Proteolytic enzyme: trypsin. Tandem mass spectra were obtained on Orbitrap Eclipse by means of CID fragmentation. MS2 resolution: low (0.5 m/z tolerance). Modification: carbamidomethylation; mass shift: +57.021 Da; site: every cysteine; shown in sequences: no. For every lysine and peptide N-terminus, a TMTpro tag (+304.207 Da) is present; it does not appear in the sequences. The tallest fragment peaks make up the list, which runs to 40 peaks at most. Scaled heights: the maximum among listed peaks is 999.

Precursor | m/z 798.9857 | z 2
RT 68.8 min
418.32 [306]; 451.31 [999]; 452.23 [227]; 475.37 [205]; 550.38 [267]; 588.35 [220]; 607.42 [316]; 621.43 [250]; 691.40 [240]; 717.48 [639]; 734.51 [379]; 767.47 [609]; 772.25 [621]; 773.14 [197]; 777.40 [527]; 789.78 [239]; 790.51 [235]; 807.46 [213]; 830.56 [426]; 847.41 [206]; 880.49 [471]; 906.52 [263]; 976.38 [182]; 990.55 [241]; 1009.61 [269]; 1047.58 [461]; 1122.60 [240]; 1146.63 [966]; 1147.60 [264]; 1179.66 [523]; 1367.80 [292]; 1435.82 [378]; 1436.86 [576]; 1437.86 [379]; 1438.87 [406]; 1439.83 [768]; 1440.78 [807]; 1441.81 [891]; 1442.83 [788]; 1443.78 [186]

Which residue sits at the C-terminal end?
Lysine, written K.

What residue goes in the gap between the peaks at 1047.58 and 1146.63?
The interval measures 99.05 and matches valine (V), residue mass 99.07.

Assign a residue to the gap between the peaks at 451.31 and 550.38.
The match is valine (V): gap 99.07, residue mass 99.07.

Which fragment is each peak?
451.31 -> y1, 550.38 -> y2, 621.43 -> y3, 807.46 -> y5, 906.52 -> y6, 1179.66 -> y8, 418.32 -> b1, 691.40 -> b3, 847.41 -> b5, 1047.58 -> b7, 1146.63 -> b8, 789.78 -> parent-18^2, 452.23 -> y1 iso1, 1147.60 -> b8 iso1

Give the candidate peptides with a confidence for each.
* ISWVGEAVK - 99%

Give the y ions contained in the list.
y1, y2, y3, y5, y6 and y8.

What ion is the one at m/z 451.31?
Peak at m/z 451.31, assigned y1: the last residue (K), charge 1+.